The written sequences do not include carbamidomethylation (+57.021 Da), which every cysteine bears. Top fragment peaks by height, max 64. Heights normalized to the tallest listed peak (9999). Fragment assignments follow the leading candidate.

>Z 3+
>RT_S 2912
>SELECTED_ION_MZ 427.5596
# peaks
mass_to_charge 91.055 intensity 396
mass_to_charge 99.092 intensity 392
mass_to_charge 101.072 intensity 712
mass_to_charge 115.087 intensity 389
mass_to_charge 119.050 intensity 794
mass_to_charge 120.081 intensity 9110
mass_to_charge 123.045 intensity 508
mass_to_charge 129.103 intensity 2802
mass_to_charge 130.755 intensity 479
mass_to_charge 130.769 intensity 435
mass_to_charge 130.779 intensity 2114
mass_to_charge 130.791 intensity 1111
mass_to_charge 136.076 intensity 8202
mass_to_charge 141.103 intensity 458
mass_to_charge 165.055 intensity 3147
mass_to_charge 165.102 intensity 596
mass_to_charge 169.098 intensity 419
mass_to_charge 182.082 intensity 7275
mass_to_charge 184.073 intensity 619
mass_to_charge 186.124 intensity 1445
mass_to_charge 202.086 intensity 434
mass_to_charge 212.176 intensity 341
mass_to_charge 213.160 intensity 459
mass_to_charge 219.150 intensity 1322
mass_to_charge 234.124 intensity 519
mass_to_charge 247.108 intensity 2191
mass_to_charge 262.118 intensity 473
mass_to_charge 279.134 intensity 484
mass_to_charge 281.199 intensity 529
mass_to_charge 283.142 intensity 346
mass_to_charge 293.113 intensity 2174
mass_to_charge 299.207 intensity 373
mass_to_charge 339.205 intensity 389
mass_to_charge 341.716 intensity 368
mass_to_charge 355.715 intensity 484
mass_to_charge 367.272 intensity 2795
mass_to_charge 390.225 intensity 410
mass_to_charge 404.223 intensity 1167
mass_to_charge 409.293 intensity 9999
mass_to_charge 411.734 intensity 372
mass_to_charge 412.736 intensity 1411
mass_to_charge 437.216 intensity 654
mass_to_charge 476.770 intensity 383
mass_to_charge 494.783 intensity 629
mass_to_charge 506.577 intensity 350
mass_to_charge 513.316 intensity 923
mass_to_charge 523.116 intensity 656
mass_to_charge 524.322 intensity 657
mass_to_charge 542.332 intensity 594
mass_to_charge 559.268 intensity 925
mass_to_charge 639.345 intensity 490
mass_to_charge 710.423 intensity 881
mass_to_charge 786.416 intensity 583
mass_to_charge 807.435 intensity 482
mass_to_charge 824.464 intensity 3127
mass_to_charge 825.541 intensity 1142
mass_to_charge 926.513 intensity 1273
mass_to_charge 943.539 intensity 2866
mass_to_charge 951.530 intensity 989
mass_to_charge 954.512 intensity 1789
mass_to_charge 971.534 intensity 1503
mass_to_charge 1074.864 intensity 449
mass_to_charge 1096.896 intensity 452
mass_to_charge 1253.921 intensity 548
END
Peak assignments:
mz,ion
182.08,y1
186.12,b2
299.21,b3
542.33,b5
710.42,b7
355.72,b7^2+
824.46,b8
412.74,b8^2+
971.53,b9
293.11,y2-NH3
169.10,b2-NH3
281.20,b3-H2O
141.10,b3-H2O^2+
409.29,b4-H2O
524.32,b5-H2O
807.44,b8-NH3
404.22,b8-NH3^2+
954.51,b9-NH3
943.54,a9
234.12,int NF-CO
262.12,int NF
283.14,int PAN
101.07,imm. Q
120.08,imm. F
136.08,imm. Y
Best match: GKLKDPANFQY - 99%
Modifications: none; Calculated monoisotopic mass: 1279.6561 Da; Mass error: +0.7 ppm; Share of listed intensity explained: 63%; Backbone bonds with an ion: 7 of 10; From protein: NAD(P)H dehydrogenase [quinone] 1 (NQO1, P15559); Taxon: Homo sapiens

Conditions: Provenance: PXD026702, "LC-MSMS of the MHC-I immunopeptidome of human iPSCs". The biological material was derived from Homo sapiens. Peptides analyzed as is, no protease digest. Mass spectrometer used: Q Exactive HF.